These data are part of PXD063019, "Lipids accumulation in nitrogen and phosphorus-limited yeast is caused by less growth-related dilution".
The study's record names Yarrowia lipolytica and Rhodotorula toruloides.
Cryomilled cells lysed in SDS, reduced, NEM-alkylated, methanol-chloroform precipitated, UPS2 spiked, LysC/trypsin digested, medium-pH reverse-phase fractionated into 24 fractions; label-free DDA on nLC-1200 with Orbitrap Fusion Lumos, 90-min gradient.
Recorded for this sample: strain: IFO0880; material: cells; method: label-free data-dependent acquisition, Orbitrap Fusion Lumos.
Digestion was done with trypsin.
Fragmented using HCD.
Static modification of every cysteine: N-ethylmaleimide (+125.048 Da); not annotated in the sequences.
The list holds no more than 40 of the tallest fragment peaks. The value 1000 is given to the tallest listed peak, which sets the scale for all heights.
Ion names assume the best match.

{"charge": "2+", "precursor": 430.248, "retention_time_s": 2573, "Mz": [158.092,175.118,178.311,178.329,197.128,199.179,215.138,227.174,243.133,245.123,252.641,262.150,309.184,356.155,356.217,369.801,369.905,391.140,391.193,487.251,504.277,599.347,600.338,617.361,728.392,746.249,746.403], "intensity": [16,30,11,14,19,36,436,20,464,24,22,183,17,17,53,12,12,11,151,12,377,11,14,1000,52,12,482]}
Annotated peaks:
175.118: y1 +R
262.150: y2 +S
391.193: y3 +E
504.277: y4 +L
252.641: y4^2
617.361: y5 +I
309.184: y5^2
746.403: y6 +E
243.133: b2 +IE
356.217: b3 +I
158.092: y1-17
245.123: y2-17
487.251: y4-17
599.347: y5-18
600.338: y5-17
728.392: y6-18
215.138: a2
199.179: internal IL-28
227.174: internal IL
Peptide: IEILESR
Confidence: 98%
Next best: n/a
PTMs: none; Chemical formula: C37H66N10O13; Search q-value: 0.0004; Neutral mass: 858.481 Da